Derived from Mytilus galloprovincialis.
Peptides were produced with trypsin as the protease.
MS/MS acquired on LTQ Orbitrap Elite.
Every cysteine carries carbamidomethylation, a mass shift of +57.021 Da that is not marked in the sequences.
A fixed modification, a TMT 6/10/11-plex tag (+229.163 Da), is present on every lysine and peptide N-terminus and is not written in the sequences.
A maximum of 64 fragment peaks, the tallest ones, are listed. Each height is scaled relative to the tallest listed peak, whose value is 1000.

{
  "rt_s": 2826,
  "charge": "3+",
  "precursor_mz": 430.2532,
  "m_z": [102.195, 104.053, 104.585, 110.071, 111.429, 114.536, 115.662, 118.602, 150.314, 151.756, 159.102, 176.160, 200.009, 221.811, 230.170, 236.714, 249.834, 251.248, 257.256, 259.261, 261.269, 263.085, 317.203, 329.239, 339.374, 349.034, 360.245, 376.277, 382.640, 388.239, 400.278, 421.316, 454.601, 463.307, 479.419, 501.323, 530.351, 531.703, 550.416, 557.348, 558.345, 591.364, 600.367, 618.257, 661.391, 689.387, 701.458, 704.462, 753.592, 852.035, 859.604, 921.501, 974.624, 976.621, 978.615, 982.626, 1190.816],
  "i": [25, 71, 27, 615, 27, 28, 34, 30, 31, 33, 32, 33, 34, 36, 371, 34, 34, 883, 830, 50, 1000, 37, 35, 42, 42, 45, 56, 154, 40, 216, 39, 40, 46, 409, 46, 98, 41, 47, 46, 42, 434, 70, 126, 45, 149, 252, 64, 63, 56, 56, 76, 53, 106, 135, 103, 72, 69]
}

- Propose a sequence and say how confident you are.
    SAIGMHSK [99%]

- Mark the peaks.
  104.053 (immonium M), 110.071 (immonium H), 230.170 (tag ion), 317.203 (b1), 360.245 (a2), 376.277 (y1), 388.239 (b2), 463.307 (y2), 501.323 (b3), 530.351 (a4), 558.345 (b4), 600.367 (y3), 661.391 (a5), 689.387 (b5)